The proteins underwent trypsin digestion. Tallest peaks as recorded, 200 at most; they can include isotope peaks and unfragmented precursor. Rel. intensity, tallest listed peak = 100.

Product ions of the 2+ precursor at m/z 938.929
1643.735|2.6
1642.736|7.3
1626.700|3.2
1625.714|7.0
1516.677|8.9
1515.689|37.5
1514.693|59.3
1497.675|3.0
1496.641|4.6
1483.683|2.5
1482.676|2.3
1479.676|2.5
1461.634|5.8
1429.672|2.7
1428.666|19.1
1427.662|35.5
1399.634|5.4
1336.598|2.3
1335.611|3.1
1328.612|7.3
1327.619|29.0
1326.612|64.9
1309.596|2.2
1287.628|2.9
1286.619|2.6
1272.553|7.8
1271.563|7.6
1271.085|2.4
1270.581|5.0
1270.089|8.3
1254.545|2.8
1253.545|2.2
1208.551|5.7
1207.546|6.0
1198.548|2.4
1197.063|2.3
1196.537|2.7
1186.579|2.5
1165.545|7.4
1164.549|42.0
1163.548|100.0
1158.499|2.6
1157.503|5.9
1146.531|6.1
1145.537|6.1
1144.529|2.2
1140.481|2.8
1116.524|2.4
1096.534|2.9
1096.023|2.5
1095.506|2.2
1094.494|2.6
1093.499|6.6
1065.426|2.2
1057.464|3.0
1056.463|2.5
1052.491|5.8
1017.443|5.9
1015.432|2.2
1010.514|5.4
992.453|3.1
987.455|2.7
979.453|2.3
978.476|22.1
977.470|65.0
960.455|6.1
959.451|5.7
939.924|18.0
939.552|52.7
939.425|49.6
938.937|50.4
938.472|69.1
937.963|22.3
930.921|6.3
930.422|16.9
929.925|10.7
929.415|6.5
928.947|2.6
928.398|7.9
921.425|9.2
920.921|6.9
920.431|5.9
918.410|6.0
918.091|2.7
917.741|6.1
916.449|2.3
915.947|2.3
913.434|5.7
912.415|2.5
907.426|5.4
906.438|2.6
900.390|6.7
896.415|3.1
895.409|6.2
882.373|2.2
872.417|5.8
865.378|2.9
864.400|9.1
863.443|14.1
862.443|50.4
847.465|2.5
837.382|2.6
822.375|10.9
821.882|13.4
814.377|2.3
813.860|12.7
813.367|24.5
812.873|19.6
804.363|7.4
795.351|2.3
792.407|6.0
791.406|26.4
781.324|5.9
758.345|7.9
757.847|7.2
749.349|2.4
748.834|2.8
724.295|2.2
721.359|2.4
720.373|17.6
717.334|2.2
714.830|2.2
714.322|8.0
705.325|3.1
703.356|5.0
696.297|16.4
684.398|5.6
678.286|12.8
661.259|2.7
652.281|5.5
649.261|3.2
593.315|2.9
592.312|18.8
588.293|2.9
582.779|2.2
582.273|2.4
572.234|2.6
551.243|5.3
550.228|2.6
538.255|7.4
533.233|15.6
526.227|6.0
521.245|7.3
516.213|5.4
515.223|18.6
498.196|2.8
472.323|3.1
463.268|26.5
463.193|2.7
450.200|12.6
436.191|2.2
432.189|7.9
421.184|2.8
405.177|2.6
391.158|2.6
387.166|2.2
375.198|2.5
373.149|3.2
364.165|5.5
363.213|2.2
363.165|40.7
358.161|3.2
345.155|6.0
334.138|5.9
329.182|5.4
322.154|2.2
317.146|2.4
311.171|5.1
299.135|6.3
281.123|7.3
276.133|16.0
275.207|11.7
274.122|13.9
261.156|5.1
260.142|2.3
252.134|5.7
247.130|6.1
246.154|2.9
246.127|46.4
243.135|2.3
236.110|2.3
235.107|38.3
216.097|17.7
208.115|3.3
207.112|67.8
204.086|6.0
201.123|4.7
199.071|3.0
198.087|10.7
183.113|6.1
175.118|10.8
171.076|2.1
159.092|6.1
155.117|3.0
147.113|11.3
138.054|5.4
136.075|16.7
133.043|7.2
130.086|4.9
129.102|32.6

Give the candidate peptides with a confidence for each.
SFQSTYWDAAQEGMKK [secure, 99%]

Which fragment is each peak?
129.102 is y1-H2O, 130.086 is y1-NH3, 136.075 is imm. Y, 147.113 is y1, 159.092 is imm. W, 198.087 is int(QS-H2O), 207.112 is a2, 208.115 is a2 isotope, 216.097 is int(QS), 235.107 is b2, 236.110 is b2 isotope, 260.142 is int(MK), 275.207 is y2, 276.133 is int(FQ), 299.135 is int(QST-H2O), 317.146 is int(QST), 345.155 is b3-H2O, 363.165 is b3, 364.165 is b3 isotope, 373.149 is int(WDA), 432.189 is b4-H2O, 450.200 is b4, 463.268 is y4, 533.233 is b5-H2O, 551.243 is b5, 582.273 is y10^2, 582.779 is y10^2 isotope, 592.312 is y5, 593.315 is y5 isotope, 696.297 is b6-H2O, 705.325 is y12-H2O^2, 720.373 is y6, 748.834 is y13-H2O^2, 757.847 is y13^2, 758.345 is y13^2 isotope, 791.406 is y7, 792.407 is y7 isotope, 812.873 is y14-H2O^2, 813.367 is y14-NH3^2, 821.882 is y14^2, 862.443 is y8, 863.443 is y8 isotope, 882.373 is b7-H2O, 895.409 is y15^2, 900.390 is b7, 929.925 is precursor-H2O^2, 930.422 is precursor-NH3^2, 930.921 is precursor-NH3^2 isotope, 959.451 is y9-H2O, 960.455 is y9-NH3, 977.470 is y9, 978.476 is y9 isotope, 1145.537 is y10-H2O, 1146.531 is y10-NH3, 1163.548 is y10, 1164.549 is y10 isotope, 1165.545 is y10 2nd isotope, 1309.596 is y11-NH3, 1326.612 is y11, 1327.619 is y11 isotope, 1328.612 is y11 2nd isotope, 1427.662 is y12, 1428.666 is y12 isotope, 1429.672 is y12 2nd isotope, 1497.675 is y13-NH3, 1514.693 is y13, 1515.689 is y13 isotope, 1625.714 is y14-NH3, 1642.736 is y14, 1643.735 is y14 isotope